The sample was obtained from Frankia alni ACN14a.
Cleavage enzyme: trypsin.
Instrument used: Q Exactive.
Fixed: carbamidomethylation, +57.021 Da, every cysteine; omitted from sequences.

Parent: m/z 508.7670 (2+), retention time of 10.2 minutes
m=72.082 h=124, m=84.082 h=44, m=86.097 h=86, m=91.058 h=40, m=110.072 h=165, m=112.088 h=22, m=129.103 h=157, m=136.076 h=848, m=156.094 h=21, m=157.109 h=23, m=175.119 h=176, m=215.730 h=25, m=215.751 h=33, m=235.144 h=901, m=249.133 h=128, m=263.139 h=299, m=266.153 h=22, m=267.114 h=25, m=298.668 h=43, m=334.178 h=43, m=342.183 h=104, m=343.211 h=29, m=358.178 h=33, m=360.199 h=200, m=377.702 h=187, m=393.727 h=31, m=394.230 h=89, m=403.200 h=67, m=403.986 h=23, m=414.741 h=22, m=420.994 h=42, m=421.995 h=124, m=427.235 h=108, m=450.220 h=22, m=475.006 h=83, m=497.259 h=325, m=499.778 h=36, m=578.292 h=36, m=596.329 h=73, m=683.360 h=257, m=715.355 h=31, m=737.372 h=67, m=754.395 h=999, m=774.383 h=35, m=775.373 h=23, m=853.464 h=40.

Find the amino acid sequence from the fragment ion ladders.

Precursor neutral mass is 1015.519 Da (m/z 508.7670, charge state 2+).

The y ladder begins at 19.018 (water plus a proton) and is read from the C-terminus:
y1 175.119: +156.101 = R
y3 360.199: +185.080 = a mass that would fit A + N, or G + Q
y4 497.259: +137.060 = H
y5 596.329: +99.070 = V
y6 683.360: +87.031 = S
y7 754.395: +71.035 = A
y8 853.464: +99.069 = V
Step from the final y ion to the whole peptide (MH+): 163.06 = Y

b series from the N-terminal end, starting value H+ (1.007):
b2 263.139: +262.132 = a mass that would fit V + Y
b3 334.178: +71.039 = A

Result: YVASVH<185.080>R, incomplete where a mass is shown.

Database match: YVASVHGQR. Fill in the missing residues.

185.080: GQ, 185.080 by calculation
The peptide's calculated mass is 1015.520 Da.

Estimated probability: 99%
Fragment matches: 72.082 is imm. V, 110.072 is imm. H, 112.088 is imm. R-17, 136.076 is imm. Y, 157.109 is y1-18, 175.119 is y1, 235.144 is a2, 249.133 is y4^2, 263.139 is b2, 298.668 is y5^2, 334.178 is b3, 342.183 is y6^2, 360.199 is y3, 377.702 is y7^2, 403.200 is b4-18, 427.235 is y8^2, 497.259 is y4, 596.329 is y5, 683.360 is y6, 737.372 is y7-17, 754.395 is y7, 853.464 is y8